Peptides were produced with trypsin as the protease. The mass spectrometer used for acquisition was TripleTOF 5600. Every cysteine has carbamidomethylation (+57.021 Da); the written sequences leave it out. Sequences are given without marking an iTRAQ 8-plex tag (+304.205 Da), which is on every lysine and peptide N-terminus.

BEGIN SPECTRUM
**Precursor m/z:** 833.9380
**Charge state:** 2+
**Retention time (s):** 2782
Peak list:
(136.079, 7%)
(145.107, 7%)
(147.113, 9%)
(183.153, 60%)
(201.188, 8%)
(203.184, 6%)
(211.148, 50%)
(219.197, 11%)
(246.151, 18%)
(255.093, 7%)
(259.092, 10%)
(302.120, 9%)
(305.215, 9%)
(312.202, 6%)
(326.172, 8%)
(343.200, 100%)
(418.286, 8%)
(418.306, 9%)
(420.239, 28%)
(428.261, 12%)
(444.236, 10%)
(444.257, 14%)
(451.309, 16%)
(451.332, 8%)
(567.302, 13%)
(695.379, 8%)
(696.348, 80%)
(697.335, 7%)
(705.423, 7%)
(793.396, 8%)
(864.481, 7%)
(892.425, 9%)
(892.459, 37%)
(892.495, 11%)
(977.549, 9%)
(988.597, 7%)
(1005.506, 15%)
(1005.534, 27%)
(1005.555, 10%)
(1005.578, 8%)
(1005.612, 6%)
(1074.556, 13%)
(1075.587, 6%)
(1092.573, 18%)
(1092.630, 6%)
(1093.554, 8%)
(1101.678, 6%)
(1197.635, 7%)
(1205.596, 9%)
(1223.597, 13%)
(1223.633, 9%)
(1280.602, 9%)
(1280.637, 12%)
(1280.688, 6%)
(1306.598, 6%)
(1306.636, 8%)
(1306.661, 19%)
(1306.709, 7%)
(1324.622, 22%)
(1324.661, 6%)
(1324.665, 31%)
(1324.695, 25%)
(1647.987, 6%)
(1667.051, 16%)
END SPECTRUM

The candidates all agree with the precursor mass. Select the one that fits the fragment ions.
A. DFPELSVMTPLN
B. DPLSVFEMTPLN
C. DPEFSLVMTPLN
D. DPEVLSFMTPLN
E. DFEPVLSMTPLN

E
Count the b and y ions that match: 7 for A, 5 for B, 6 for C, 5 for D and 10 for E.

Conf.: very high
Fragment ions: 343.200 (y3+); 444.236 (y4+); 420.239 (b1+); 567.302 (b2+); 696.348 (b3+); 793.396 (b4+); 892.459 (b5+); 1005.555 (b6+); 1092.573 (b7+); 1223.633 (b8+); 1324.665 (b9+); 326.172 (y3-NH3+); 1074.556 (b7-H2O+); 1205.596 (b8-H2O+); 1306.661 (b9-H2O+); 977.549 (a6+)